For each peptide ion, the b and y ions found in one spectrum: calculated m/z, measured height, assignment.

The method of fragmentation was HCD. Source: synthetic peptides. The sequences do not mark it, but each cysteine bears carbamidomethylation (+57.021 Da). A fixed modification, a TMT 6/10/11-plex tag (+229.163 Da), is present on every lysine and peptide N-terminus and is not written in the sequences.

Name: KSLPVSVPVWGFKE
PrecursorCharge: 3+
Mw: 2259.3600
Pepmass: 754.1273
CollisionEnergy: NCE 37
mz: [294.218, 337.734, 394.276, 442.802, 448.247, 492.336, 505.318, 535.852, 546.308, 585.387, 587.428, 633.913, 652.387, 674.460, 683.447, 709.408, 787.544, 895.488, 983.665, 994.556, 1070.697, 1091.609, 1169.766, 1277.709]
intensity: [2.0, 8.0, 41.0, 11.0, 3.0, 43.0, 18.0, 100.0, 4.0, 30.0, 7.0, 2.0, 12.0, 7.0, 4.0, 38.0, 15.0, 33.0, 5.0, 7.0, 13.0, 31.0, 7.0, 2.0]
ann: ["b1²⁺", "b2²⁺", "b3²⁺", "b4²⁺", "y5²⁺", "b5²⁺", "y2", "b6²⁺", "y7²⁺", "b7²⁺", "b1", "b8²⁺", "y3", "b2", "b9²⁺", "y4", "b3", "y5", "b5", "y6", "b6", "y7", "b7", "y9"]

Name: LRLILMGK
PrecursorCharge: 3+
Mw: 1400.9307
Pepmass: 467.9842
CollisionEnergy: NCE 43
mz: [250.181, 282.672, 306.723, 343.254, 363.265, 376.276, 419.807, 433.297, 485.328, 499.355, 513.838, 530.349, 564.338, 612.439, 677.422, 725.523, 790.506, 838.608, 903.590, 969.648, 1026.670]
intensity: [69.0, 1.0, 14.0, 16.0, 19.0, 21.0, 14.0, 100.0, 6.0, 8.0, 2.0, 2.0, 73.0, 4.0, 28.0, 8.0, 6.0, 6.0, 4.0, 2.0, 2.0]
ann: ["b2²⁺", "y3²⁺", "b3²⁺", "b1", "b4²⁺", "y1", "b5²⁺", "y2", "b6²⁺", "b2", "b7²⁺", "y7²⁺", "y3", "b3", "y4", "b4", "y5", "b5", "y6", "b6", "b7"]

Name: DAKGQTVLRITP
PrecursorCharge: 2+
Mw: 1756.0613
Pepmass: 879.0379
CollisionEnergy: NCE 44
mz: [116.071, 217.118, 345.197, 416.234, 486.303, 530.314, 579.848, 636.390, 706.943, 714.440, 773.492, 821.506, 830.514, 958.572, 984.584, 1412.879]
intensity: [28.0, 12.0, 100.0, 29.0, 8.0, 74.0, 56.0, 19.0, 23.0, 17.0, 10.0, 7.0, 25.0, 11.0, 14.0, 10.0]
ann: ["y1", "y2", "b1", "b2", "y4", "b6²⁺", "b7²⁺", "b8²⁺", "y11²⁺", "b9²⁺", "b3", "b11²⁺", "b4", "b5", "y9", "y11"]

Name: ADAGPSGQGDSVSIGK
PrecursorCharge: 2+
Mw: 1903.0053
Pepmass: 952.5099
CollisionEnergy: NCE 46
mz: [301.207, 376.276, 416.234, 433.297, 487.271, 544.293, 546.381, 633.413, 641.346, 728.378, 732.482, 785.399, 819.514, 913.458, 1085.506, 1172.538]
intensity: [22.0, 12.0, 100.0, 29.0, 22.0, 24.0, 7.0, 10.0, 3.0, 5.0, 2.0, 4.0, 3.0, 2.0, 4.0, 1.0]
ann: ["b1", "y1", "b2", "y2", "b3", "b4", "y3", "y4", "b5", "b6", "y5", "b7", "y6", "b8", "b10", "b11"]

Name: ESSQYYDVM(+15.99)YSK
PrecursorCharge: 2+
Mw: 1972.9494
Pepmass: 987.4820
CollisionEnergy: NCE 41
mz: [359.213, 376.276, 446.245, 463.308, 533.277, 626.371, 661.335, 773.406, 824.399, 987.462, 1102.489, 1201.557]
intensity: [72.0, 52.0, 45.0, 49.0, 50.0, 36.0, 100.0, 2.0, 51.0, 19.0, 96.0, 14.0]
ann: ["b1", "y1", "b2", "y2", "b3", "y3", "b4", "y4", "b5", "b6", "b7", "b8"]

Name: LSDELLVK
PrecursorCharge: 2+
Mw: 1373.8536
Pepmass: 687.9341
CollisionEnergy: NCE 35
mz: [343.254, 376.276, 430.286, 475.344, 545.313, 588.428, 674.356, 701.512, 787.440, 830.555, 900.524, 945.582, 999.592, 1032.614]
intensity: [51.0, 100.0, 15.0, 46.0, 68.0, 30.0, 37.0, 21.0, 29.0, 27.0, 30.0, 5.0, 19.0, 18.0]
ann: ["b1", "y1", "b2", "y2", "b3", "y3", "b4", "y4", "b5", "y5", "b6", "y6", "b7", "y7"]

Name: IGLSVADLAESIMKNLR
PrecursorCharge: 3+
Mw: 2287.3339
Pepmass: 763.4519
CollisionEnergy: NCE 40
mz: [175.119, 288.203, 343.254, 400.276, 402.246, 445.776, 502.318, 513.360, 545.834, 600.392, 610.355, 645.874, 699.460, 702.416, 759.929, 770.497, 795.448, 885.524, 888.498, 890.544, 973.551, 998.608, 1003.628, 1057.618, 1069.646, 1090.660, 1219.703, 1290.740, 1403.824, 1518.851, 1589.888]
intensity: [66.0, 10.0, 52.0, 38.0, 11.0, 7.0, 9.0, 38.0, 30.0, 57.0, 9.0, 13.0, 36.0, 50.0, 7.0, 15.0, 9.0, 100.0, 14.0, 18.0, 22.0, 12.0, 9.0, 8.0, 7.0, 17.0, 15.0, 14.0, 6.0, 5.0, 6.0]
ann: ["y1", "y2", "b1", "b2", "y3", "y5²⁺", "y6²⁺", "b3", "y7²⁺", "b4", "y8²⁺", "y9²⁺", "b5", "y10²⁺", "y11²⁺", "b6", "y12²⁺", "b7", "y14²⁺", "y5", "y16²⁺", "b8", "y6", "b16²⁺", "b9", "y7", "y8", "y9", "y10", "y11", "y12"]

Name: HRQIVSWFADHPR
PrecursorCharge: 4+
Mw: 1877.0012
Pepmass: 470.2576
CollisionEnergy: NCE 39
mz: [175.119, 184.118, 205.119, 262.169, 262.632, 272.172, 298.151, 326.198, 367.229, 382.740, 409.231, 432.274, 452.258, 475.790, 523.330, 524.258, 568.830, 595.295, 642.364, 651.389, 742.363, 764.473, 863.541, 950.573]
intensity: [100.0, 2.0, 8.0, 23.0, 2.0, 73.0, 2.0, 33.0, 18.0, 36.0, 71.0, 32.0, 5.0, 47.0, 7.0, 16.0, 10.0, 24.0, 3.0, 3.0, 10.0, 7.0, 4.0, 7.0]
ann: ["y1", "b1²⁺", "y3²⁺", "b2²⁺", "y4²⁺", "y2", "y5²⁺", "b3²⁺", "b1", "b4²⁺", "y3", "b5²⁺", "b9³⁺", "b6²⁺", "b2", "y4", "b7²⁺", "y5", "b8²⁺", "b3", "y6", "b4", "b5", "b6"]

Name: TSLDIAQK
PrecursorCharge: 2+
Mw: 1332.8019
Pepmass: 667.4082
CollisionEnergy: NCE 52
mz: [331.218, 376.276, 418.250, 504.334, 531.334, 575.371, 646.361, 688.456, 759.445, 803.482, 830.482]
intensity: [52.0, 33.0, 47.0, 12.0, 14.0, 13.0, 100.0, 4.0, 5.0, 1.0, 2.0]
ann: ["b1", "y1", "b2", "y2", "b3", "y3", "b4", "y4", "b5", "y5", "b6"]

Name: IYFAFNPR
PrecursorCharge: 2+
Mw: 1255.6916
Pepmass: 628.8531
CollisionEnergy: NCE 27
mz: [175.119, 272.172, 343.254, 386.215, 506.318, 533.283, 604.320, 653.386, 724.423, 751.389, 871.492, 914.452, 985.534]
intensity: [14.0, 47.0, 100.0, 6.0, 29.0, 8.0, 15.0, 22.0, 35.0, 23.0, 28.0, 73.0, 52.0]
ann: ["y1", "y2", "b1", "y3", "b2", "y4", "y5", "b3", "b4", "y6", "b5", "y7", "b6"]

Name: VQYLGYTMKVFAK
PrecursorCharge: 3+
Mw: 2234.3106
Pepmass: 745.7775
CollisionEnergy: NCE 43
mz: [329.239, 376.276, 447.313, 457.297, 525.857, 591.378, 594.381, 620.361, 641.901, 693.450, 723.433, 733.445, 751.944, 771.941, 790.466, 808.486, 821.476, 895.010, 930.528, 953.529, 954.047, 1054.577, 1185.618, 1282.796, 1502.880]
intensity: [93.0, 98.0, 46.0, 100.0, 9.0, 12.0, 59.0, 60.0, 8.0, 32.0, 7.0, 29.0, 20.0, 25.0, 33.0, 13.0, 10.0, 7.0, 4.0, 22.0, 9.0, 13.0, 10.0, 5.0, 5.0]
ann: ["b1", "y1", "y2", "b2", "y5²⁺", "y6²⁺", "y3", "b3", "y7²⁺", "y4", "y8²⁺", "b4", "y9²⁺", "b9²⁺", "b5", "y10²⁺", "b10²⁺", "b11²⁺", "b12²⁺", "b6", "y12²⁺", "b7", "b8", "y7", "y9"]

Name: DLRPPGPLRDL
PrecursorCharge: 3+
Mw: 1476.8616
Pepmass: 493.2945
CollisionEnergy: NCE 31
mz: [132.102, 247.129, 307.187, 307.695, 345.197, 356.221, 384.224, 403.230, 432.751, 433.258, 458.281, 481.785, 510.801, 516.314, 538.327, 567.343, 613.367, 614.382, 670.388, 767.441, 864.494, 865.509]
intensity: [4.0, 4.0, 4.0, 39.0, 66.0, 2.0, 6.0, 1.0, 32.0, 27.0, 8.0, 2.0, 29.0, 1.0, 13.0, 100.0, 13.0, 9.0, 11.0, 16.0, 27.0, 13.0]
ann: ["y1", "y2", "y5²⁺", "b3²⁺", "b1", "b4²⁺", "y7²⁺", "y3", "y8²⁺", "b6²⁺", "b2", "b7²⁺", "y9²⁺", "y4", "b8²⁺", "y10²⁺", "y5", "b3", "y6", "y7", "y8", "b6"]

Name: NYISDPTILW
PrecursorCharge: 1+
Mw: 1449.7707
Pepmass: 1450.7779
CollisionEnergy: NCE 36
mz: [344.213, 507.276, 620.361, 707.393, 822.419, 919.472, 1020.520, 1133.604]
intensity: [46.0, 69.0, 35.0, 16.0, 100.0, 4.0, 13.0, 4.0]
ann: ["b1", "b2", "b3", "b4", "b5", "b6", "b7", "b8"]